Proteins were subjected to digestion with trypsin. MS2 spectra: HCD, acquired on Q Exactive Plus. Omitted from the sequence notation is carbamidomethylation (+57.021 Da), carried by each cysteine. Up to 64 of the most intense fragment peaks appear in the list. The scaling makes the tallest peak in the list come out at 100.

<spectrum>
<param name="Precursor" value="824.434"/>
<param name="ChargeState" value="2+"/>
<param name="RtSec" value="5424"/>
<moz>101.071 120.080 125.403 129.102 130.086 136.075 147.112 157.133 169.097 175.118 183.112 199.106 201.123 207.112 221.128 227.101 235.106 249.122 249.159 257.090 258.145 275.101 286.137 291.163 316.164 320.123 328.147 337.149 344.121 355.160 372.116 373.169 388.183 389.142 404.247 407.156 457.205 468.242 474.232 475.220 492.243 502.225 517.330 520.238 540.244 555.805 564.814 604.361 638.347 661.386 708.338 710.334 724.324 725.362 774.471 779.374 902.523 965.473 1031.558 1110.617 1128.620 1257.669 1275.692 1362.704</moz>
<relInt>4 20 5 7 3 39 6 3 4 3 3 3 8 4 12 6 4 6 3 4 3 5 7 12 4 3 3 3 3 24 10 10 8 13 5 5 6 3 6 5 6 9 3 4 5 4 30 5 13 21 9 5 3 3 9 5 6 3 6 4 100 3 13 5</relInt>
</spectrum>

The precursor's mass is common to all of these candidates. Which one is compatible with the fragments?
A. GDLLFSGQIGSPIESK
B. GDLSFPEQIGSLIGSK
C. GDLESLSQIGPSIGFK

B fits best. b and y ions matched to peaks: 3 for A, 17 for B and 3 for C.

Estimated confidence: 99%
Peak annotations: {"immonium Q": 101.071, "immonium F": 120.080, "y1-H2O": 129.102, "y1-NH3": 130.086, "y1": 147.112, "LS-H2O internal": 183.112, "PE-CO internal": 199.106, "LS internal": 201.123, "SF-CO internal": 207.112, "PE internal": 227.101, "SF internal": 235.106, "a3": 258.145, "b3": 286.137, "y3": 291.163, "b4-H2O": 355.160, "b4": 373.169, "y4": 404.247, "PEQI internal": 468.242, "a5": 492.243, "b5-H2O": 502.225, "y5": 517.330, "b5": 520.238, "y11-H2O(2+)": 555.805, "y11(2+)": 564.814, "y6": 604.361, "y12(2+)": 638.347, "y7": 661.386, "y8": 774.471, "y9": 902.523, "y10": 1031.558, "y11-H2O": 1110.617, "y11": 1128.620, "y12-H2O": 1257.669, "y12": 1275.692, "y13": 1362.704}